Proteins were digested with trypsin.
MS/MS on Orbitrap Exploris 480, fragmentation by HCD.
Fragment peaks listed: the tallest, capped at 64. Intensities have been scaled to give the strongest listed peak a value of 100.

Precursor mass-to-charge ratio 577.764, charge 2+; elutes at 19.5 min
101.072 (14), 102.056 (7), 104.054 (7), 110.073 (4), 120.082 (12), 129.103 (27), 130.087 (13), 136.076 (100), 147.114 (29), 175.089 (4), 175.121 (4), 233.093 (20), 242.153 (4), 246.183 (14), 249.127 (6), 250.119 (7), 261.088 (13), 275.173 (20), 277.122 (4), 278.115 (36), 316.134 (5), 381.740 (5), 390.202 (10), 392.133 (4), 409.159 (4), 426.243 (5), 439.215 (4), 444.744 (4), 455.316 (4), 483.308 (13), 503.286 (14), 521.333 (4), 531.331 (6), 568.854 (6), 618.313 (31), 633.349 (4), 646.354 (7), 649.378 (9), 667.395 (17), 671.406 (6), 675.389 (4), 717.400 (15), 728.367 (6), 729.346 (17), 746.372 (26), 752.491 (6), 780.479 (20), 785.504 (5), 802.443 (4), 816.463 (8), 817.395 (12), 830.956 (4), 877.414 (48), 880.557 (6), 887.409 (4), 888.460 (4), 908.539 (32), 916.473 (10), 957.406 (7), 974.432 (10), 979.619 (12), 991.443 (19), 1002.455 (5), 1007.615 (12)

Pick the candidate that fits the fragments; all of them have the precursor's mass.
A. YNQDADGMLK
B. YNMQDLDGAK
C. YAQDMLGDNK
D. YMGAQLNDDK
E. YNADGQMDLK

Choice B, YNMQDLDGAK.

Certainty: 99%
Peak assignments: 101.072 = immonium Q, 104.054 = immonium M, 129.103 = y1-H2O, 130.087 = y1-NH3, 136.076 = immonium Y, 147.114 = y1, 250.119 = a2, 261.088 = b2-NH3, 275.173 = y3, 278.115 = b2, 390.202 = y4, 392.133 = b3-NH3, 409.159 = b3, 439.215 = y8^2, 503.286 = y5, 618.313 = y6, 728.367 = y7-H2O, 729.346 = y7-NH3, 746.372 = y7, 877.414 = y8, 974.432 = y9-NH3
Likely interfering peptide: RVNIPSLQVK [z=2] - 246.183 = y2, 483.308 = b4, 667.395 = b6, 780.479 = b7, 908.539 = b8